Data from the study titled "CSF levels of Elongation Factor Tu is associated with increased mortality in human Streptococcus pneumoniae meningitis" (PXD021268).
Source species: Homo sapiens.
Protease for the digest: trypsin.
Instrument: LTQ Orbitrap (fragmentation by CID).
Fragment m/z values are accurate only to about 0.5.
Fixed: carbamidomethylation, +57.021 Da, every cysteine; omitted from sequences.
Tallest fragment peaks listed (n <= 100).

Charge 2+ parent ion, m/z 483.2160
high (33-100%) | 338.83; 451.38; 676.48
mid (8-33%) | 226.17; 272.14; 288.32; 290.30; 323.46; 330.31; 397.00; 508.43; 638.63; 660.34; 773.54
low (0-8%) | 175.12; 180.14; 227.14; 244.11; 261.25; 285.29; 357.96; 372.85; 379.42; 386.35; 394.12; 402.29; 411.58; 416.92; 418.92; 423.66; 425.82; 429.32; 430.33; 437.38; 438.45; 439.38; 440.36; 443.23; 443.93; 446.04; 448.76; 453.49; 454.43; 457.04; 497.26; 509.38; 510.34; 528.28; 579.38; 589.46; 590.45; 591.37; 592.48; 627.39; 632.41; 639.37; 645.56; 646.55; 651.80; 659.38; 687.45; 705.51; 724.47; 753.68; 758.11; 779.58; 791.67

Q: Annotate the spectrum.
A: 175.12 -> y1 +R, 288.32 -> y2 +I, 451.38 -> y3 +Y, 579.38 -> y4 +Q, 676.48 -> y5 +P, 338.83 -> y5(2+), 659.38 -> y5-17, 272.14 -> b2-18, 497.26 -> b4-18, 660.34 -> b5-18, 773.54 -> b6-18, 290.30 -> b2 or y4(2+)

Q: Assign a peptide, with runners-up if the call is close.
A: ECPQYIR
Conf.: very high

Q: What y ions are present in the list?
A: y1, y2, y3, y4 and y5.

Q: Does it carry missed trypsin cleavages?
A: No.

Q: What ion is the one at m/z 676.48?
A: The peak at m/z 676.48 is assigned to y5, which represents the last 5 residues (PQYIR), charge 1+.